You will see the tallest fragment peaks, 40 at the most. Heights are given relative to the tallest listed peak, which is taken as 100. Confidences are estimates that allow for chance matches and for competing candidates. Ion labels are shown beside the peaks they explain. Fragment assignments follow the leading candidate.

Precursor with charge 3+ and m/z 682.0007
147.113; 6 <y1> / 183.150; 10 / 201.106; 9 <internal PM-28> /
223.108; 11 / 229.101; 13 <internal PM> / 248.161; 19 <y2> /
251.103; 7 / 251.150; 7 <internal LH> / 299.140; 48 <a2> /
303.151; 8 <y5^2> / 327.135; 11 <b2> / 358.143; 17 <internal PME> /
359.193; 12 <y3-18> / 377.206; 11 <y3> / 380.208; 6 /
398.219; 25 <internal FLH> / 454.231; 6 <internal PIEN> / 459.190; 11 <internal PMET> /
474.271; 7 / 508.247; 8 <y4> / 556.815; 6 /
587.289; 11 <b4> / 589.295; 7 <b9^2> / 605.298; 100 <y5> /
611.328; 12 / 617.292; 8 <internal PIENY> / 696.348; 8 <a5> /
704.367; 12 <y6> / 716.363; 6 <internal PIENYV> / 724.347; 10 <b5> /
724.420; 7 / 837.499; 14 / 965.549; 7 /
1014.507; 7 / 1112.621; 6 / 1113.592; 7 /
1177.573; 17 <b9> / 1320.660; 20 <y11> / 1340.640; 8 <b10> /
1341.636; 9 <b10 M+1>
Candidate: YYFLHPIENYVPMETK - 99%
PTMs: none | Calculated mass: 2042.9812 Da | Precursor error: -0.4 ppm | Explained intensity: 80% | Bond coverage: 10 of 15 | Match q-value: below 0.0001 | Protein: Mediator of RNA polymerase II transcription subunit 18 (MED18, A0A2H3FJQ4) | Residues: 173-188 | Order not shown by the fragments: F3-L4, P6-N9
Probable second peptide in the scan: SYFQLLHDALR (2+), giving 251.10 (b2); 474.27 (y4); 611.33 (y5); 837.50 (y7); 1112.62 (y9)

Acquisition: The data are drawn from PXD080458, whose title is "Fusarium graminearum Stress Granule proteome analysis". Sample from Fusarium graminearum. The study characterises heat shock-induced stress granule-like structures in the wheat pathogen Fusarium graminearum, using purification followed by RNA-seq and proteomics. Proteins in the stress granule-enriched fraction were compared with whole-cell lysate under heat shock to find putative stress granule components, such as the mRNA export factor FgYra1. Sample details: extract: stress granule-enriched fraction. Protein digestion was performed with trypsin. The measurements were made on Q Exactive.